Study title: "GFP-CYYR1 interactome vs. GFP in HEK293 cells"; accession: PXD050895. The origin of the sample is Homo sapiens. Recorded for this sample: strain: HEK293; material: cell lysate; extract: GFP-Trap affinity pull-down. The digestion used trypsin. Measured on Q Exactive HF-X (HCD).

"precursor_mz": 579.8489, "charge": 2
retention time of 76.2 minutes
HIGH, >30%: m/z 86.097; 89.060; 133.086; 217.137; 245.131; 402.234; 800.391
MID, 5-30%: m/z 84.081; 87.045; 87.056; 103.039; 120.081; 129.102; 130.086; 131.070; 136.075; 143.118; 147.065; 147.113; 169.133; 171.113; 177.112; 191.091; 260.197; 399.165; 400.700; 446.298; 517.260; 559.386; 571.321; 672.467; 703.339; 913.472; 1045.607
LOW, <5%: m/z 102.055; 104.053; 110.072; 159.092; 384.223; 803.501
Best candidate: LGANMLISVLK
How sure: 99%
Also possible: none
Modifications: none; Molecular formula: C52H95N13O14S; Monoisotopic mass: 1157.6842 Da; Explained intensity: 33%; Bonds covered: 8 of 10; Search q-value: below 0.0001; Protein: Methionyl-tRNA formyltransferase, mitochondrial (MTFMT, Q96DP5); Protein positions: 211-221; Protein's organism: Homo sapiens; Measured neutral mass: 1157.683 Da; Order not fixed by the main ion series: A3-N4, S8-V9
Peak identities:
- y1 +K, 147.113
- y2 +L, 260.197
- y4 +SV, 446.298
- y5 +I, 559.386
- y6 +L, 672.467
- y7 +M, 803.501
- y10 +GAN, 1045.607
- b2 +LG, 171.113
- y1-18, 129.102
- y1-17, 130.086
- a2, 143.118
- K-17 immonium, 84.081
- L/I immonium, 86.097
- N immonium, 87.056
- M immonium, 104.053
Another precursor seems to contribute: IMLPWDPTGK [z=2] - b2 245.131, y4 402.234, y5 517.260, y6 703.339, y7 800.391, y8 913.472